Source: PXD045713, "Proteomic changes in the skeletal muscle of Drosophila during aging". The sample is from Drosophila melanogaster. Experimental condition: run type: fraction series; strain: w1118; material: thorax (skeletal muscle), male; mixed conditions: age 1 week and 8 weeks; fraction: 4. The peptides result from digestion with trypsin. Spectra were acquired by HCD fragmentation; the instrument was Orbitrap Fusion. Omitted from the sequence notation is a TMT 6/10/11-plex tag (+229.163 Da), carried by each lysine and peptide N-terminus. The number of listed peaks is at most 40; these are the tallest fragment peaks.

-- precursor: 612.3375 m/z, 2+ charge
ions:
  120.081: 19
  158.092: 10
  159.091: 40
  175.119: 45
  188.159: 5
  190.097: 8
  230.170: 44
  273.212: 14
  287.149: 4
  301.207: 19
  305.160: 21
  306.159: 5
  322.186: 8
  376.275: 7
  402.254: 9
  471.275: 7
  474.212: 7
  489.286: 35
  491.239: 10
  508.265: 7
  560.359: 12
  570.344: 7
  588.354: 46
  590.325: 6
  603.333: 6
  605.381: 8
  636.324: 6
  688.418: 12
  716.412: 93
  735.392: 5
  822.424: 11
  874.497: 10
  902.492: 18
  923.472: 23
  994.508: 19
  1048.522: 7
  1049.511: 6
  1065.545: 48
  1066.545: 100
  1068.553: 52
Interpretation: ATSVQWFR
Estimated confidence: almost certain
Modified residues: only the fixed ones; Chemical formula: C54[13C]4H87N14[15N]O14; Calculated monoisotopic mass: 1222.6661 Da; Intensity explained: 65%; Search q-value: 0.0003; Observed mass: 1222.660 Da; Stretches of unproven order: none
Assigned peaks:
- 120.08: immonium F
- 158.09: y1-17
- 159.09: immonium W
- 175.12: y1
- 230.17: tag ion
- 273.21: a1
- 301.21: b1
- 305.16: y2-17
- 322.19: y2
- 402.25: b2
- 471.28: b3-18
- 489.29: b3
- 491.24: y3-17
- 508.27: y3
- 560.36: a4
- 570.34: b4-18
- 588.35: b4
- 603.33: p-18^2+
- 636.32: y4
- 688.42: a5
- 716.41: b5
- 735.39: y5
- 822.42: y6
- 874.50: a6
- 902.49: b6
- 923.47: y7